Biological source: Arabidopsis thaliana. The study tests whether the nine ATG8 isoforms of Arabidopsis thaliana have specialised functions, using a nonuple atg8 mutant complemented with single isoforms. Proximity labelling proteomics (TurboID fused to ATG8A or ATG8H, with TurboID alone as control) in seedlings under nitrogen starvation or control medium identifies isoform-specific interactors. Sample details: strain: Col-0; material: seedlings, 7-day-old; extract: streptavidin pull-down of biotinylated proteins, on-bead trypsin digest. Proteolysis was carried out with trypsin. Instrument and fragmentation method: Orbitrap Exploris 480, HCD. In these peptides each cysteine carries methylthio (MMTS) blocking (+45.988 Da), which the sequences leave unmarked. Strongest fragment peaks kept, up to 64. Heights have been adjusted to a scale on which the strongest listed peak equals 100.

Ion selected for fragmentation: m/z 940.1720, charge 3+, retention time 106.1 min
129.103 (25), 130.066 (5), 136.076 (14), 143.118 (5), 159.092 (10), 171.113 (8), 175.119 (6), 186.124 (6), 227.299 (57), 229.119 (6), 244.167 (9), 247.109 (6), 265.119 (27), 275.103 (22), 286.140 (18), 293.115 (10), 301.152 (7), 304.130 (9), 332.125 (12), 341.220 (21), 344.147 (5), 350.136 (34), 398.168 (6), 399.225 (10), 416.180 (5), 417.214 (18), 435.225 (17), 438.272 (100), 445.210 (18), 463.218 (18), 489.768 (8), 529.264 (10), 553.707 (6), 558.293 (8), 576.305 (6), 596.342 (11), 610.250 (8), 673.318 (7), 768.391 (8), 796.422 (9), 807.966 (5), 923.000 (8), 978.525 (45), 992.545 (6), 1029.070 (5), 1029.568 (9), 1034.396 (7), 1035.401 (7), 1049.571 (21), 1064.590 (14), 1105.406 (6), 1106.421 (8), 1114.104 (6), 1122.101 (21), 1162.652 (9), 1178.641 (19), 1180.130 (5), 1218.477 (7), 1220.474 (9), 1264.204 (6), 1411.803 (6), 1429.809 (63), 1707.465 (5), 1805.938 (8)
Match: EYGLIDAVIDDGKPGLIAPIGDGTPPPK, 0.90
Theoretical neutral mass: 2817.4800 Da; Matched intensity: 74%; Cleavages seen: 17 of 27; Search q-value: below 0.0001; Stretches of unproven order: E1-Y2, V8-I9, G12-K13, P14-L16, P19-I20, G21-D22, G23-T24, P27-K28
Assignments:
- y1-H2O, 129.103
- imm(Y), 136.076
- y3 2+, 171.113
- GK internal, 186.124
- ID internal, 229.119
- y2, 244.167
- a2, 265.119
- b2-H2O, 275.103
- DAV internal, 286.140
- b2, 293.115
- DGK internal, 301.152
- b3-H2O, 332.125
- y3, 341.220
- IDD internal, 344.147
- b3, 350.136
- GLID internal, 399.225
- DDGK internal, 416.180
- a4, 435.225
- y4, 438.272
- b4-H2O, 445.210
- b4, 463.218
- y10 2+, 489.768
- b5-H2O, 558.293
- b5, 576.305
- y6, 596.342
- b6-H2O, 673.318
- y8, 768.391
- y17 2+, 807.966
- y19 2+, 923.000
- y10, 978.525
- y21 2+, 1029.070
- y21 2+ isotope, 1029.568
- y11, 1049.571
- y22 2+, 1064.590
- y23 2+, 1122.101
- y12, 1162.652
- y24 2+, 1178.641
- y15-H2O, 1411.803
- y15, 1429.809